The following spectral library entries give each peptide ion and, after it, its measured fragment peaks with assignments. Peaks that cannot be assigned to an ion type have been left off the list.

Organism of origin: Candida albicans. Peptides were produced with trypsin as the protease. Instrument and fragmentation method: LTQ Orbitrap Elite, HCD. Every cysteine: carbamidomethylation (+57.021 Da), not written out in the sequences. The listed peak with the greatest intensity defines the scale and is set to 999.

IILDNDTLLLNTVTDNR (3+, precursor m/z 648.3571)
175.120	249 y1
199.182	999 a2
227.177	528 b2
289.164	588 y2
505.239	374 y4
604.308	265 y5
705.363	359 y6
819.399	416 y7
932.484	217 y8
Estimated probability: 99%

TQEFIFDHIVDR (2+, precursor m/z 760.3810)
101.072	291 imm. Q
102.056	172 imm. E
110.072	588 imm. H
120.082	830 imm. F
175.120	745 y1
230.115	999 b2
359.158	569 b3
389.218	174 y3
639.361	742 y5
754.391	271 y6
901.460	707 y7
1014.543	409 y8
1161.611	348 y9
1290.664	428 y10
Estimated probability: 90%

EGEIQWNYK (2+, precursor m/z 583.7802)
101.072	139 imm. Q
102.056	355 a1
129.103	999 y1-H2O
130.087	228 y1-NH3
136.076	245 imm. Y
147.114	374 y1
169.062	213 b2-H2O
187.073	173 b2
242.152	95 internal-IQ
298.103	157 b3-H2O
301.131	96 internal-WN
310.178	232 y2
316.116	128 b3
424.222	218 y3
610.302	288 y4
721.336	262 y5-NH3
738.361	185 y5
851.446	95 y6
Estimated probability: 99%

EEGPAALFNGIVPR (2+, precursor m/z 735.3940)
102.056	82 a1
120.082	999 imm. F
175.120	142 y1
226.120	85 internal-GPA
240.136	114 internal-PAA
272.174	203 y2
466.195	127 b5-H2O
655.394	141 y6
802.461	321 y7
915.548	290 y8
986.584	206 y9
1057.626	81 y10
Estimated probability: 99%